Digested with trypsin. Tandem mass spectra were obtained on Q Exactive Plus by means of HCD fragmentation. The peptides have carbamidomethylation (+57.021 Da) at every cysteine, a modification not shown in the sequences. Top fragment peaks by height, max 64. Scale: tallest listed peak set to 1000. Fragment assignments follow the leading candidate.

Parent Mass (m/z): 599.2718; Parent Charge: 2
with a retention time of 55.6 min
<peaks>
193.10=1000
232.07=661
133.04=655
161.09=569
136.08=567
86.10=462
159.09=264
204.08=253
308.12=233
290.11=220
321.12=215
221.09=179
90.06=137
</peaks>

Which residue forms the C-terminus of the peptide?
A, that is, alanine.

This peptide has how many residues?
Residues: 11.

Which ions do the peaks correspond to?
y1 +A: 90.06
y2 +A: 161.09
y3 +C: 321.12
b2 +GY: 221.09
b3 +S: 308.12
b3-H2O: 290.11
a2: 193.10
int(CA-CO): 204.08
int(CA): 232.07
imm. L/I: 86.10
imm. C(cam): 133.04
imm. Y: 136.08
imm. W: 159.09

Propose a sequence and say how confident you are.
- GYSLGNWVCAA (99%)